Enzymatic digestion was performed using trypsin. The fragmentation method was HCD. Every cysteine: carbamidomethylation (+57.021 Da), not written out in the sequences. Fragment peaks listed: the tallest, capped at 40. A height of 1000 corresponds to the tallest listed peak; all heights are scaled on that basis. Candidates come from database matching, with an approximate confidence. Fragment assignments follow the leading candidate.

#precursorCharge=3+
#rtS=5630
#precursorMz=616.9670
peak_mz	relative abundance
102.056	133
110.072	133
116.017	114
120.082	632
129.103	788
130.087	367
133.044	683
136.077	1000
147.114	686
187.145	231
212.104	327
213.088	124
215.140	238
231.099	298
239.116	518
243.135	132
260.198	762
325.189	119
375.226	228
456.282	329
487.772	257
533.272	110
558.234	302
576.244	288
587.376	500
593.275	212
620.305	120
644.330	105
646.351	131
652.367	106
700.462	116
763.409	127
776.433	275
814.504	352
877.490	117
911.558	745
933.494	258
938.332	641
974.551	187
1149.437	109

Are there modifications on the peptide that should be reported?
None.

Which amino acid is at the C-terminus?
K, lysine.

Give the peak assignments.
mz,ion
110.072,H immonium
129.103,y1-H2O+
130.087,y1-NH3+
133.044,C(cam) immonium
136.077,Y immonium
147.114,y1+
212.104,internal-PN
213.088,internal-DP
239.116,b2+
260.198,y2+
325.189,internal-PNL
375.226,y3+
456.282,y8++
558.234,b5-H2O+
576.244,b5+
587.376,y5+
652.367,internal-PNLVLD
700.462,y6+
814.504,y7+
911.558,y8+
938.332,b8+
1149.437,b10+

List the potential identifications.
THSSYCSDPNLVLDLK
Reliability: very strong, 99%

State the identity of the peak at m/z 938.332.
Peak m/z 938.332 -> b8+: the first 8 residues (THSSYCSD), charge 1+.

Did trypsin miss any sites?
The peptide contains none.

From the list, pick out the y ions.
y1, y2, y3, y5, y6, y7 and y8.

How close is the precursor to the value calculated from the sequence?
With a calculated m/z of 616.9647, the error comes to +3.7 ppm.